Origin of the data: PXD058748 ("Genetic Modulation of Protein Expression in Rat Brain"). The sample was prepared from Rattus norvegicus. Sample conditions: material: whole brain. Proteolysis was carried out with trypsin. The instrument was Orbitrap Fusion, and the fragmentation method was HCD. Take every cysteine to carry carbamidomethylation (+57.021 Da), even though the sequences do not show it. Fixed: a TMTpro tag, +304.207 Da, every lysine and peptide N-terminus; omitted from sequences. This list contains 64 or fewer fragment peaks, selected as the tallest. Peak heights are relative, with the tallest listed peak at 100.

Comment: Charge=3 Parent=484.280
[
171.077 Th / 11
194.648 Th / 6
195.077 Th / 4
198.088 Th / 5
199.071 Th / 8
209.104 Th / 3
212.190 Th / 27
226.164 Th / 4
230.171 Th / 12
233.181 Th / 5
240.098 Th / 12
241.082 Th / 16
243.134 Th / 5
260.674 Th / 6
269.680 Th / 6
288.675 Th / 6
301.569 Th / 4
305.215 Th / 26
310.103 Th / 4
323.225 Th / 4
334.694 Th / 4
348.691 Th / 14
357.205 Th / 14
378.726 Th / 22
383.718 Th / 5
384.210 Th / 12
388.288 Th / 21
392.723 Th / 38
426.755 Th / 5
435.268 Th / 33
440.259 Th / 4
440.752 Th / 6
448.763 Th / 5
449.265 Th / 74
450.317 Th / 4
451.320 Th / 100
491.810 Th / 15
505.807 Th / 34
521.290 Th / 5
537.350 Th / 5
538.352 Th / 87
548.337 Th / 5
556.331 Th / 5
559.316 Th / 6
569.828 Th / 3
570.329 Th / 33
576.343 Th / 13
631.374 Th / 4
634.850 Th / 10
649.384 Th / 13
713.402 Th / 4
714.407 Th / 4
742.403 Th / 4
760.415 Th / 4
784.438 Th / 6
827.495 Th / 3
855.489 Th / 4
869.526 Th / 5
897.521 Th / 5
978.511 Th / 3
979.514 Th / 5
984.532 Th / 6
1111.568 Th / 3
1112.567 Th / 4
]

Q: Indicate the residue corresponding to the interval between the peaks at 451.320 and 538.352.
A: The match is serine (S): gap 87.032, residue mass 87.032.

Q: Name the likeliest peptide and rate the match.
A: {"RDHAESK": 0.90}

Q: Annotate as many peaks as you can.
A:
mz,ion
451.320,y1
538.352,y2
392.723,b4^2+
305.215,tag ion
357.205,b3^2+
348.691,b3-NH3^2+
649.384,y3-H2O
576.343,b2
384.210,b4-NH3^2+
269.680,y2^2+
784.438,b4
260.674,y2-H2O^2+
288.675,b2^2+
559.316,b2-NH3
383.718,b4-H2O^2+
226.164,y1^2+
713.402,b3
209.104,int(HA)